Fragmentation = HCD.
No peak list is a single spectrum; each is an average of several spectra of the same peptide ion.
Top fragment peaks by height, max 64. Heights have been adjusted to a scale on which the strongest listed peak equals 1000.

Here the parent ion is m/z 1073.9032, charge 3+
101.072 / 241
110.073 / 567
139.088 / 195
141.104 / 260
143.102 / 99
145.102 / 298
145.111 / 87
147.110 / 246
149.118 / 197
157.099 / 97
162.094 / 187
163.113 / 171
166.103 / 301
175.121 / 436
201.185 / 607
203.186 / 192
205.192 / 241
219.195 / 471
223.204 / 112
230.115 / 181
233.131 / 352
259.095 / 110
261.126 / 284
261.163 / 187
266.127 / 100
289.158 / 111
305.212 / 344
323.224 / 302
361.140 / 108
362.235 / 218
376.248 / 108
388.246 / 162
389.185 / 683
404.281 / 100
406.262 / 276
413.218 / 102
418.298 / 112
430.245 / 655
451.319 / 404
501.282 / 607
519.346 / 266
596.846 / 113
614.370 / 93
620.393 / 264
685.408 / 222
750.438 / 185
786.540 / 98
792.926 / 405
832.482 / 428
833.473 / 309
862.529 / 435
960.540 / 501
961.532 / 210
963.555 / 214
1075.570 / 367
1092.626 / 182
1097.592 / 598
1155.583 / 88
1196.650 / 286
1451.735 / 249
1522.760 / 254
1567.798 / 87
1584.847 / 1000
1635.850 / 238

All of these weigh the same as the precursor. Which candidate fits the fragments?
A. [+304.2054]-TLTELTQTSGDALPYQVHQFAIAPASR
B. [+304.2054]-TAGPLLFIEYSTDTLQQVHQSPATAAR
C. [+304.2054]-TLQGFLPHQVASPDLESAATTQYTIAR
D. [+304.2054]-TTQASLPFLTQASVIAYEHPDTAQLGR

Answer: A
Ion matches (b and y): 19 for A, 2 for B, 3 for C and 2 for D.

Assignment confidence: almost certain
Assigned peaks: [(175.121, "y1"), (430.245, "y4"), (501.282, "y5"), (614.370, "y6"), (685.408, "y7"), (832.482, "y8"), (960.540, "y9"), (1097.592, "y10"), (1196.650, "y11"), (1584.847, "y14"), (792.926, "y14 2+"), (406.262, "b1"), (519.346, "b2"), (620.393, "b3"), (862.529, "b5"), (963.555, "b6"), (1451.735, "b11"), (1522.760, "b12"), (1635.850, "b13"), (413.218, "y4-NH3"), (1567.798, "y14-NH3"), (230.115, "int. TQ"), (233.131, "int. PY-CO"), (261.126, "int. PY"), (266.127, "int. HQ"), (361.140, "int. TSGD"), (389.185, "int. PYQ"), (101.072, "Q immonium"), (110.073, "H immonium"), (305.212, "whole tag"), (833.473, "y8 M+1"), (961.532, "y9 M+1")]